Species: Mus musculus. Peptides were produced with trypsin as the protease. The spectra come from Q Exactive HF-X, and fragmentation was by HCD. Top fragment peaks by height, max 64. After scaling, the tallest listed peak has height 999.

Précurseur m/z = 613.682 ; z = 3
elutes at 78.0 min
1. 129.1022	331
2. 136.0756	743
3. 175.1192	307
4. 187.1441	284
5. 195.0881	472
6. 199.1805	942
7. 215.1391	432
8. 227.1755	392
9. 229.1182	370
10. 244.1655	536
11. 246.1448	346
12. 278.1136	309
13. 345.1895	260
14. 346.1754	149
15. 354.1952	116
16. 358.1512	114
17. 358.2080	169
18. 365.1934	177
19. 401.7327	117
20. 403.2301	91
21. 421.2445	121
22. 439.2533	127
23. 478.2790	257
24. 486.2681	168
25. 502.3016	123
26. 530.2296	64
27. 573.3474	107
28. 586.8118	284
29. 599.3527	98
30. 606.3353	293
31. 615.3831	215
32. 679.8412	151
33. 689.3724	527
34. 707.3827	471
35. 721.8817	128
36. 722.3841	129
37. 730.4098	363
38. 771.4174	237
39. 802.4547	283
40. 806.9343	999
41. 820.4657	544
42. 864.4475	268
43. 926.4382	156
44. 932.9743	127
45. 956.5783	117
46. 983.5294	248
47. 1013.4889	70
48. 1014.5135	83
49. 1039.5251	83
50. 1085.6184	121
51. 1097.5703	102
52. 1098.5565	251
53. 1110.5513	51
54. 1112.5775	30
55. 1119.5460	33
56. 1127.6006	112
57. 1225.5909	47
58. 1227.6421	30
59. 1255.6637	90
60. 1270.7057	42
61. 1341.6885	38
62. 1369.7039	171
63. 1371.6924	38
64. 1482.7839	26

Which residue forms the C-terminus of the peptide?
It is lysine (K).

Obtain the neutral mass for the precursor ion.
M = (m/z − 1.00728) × 3 = 1838.024 Da.

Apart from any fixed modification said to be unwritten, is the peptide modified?
No.

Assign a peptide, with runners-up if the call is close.
LLAVQRLEMWLQNPK, very strong

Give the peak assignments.
129.1022 (y1-H2O), 199.1805 (a2), 227.1755 (b2), 244.1655 (y2), 358.2080 (y3), 486.2681 (y4), 599.3527 (y5), 721.8817 (y11²⁺), 722.3841 (y11²⁺+i), 771.4174 (y12²⁺), 806.9343 (y13²⁺)
Probably co-isolated: GHYTIGKEIIDLVLDR (3+), giving 175.1192 (y1), 195.0881 (b2), 358.1512 (b3), 403.2301 (y3), 502.3016 (y4), 615.3831 (y5), 730.4098 (y6), 956.5783 (y8), 1085.6184 (y9), 1227.6421 (b11)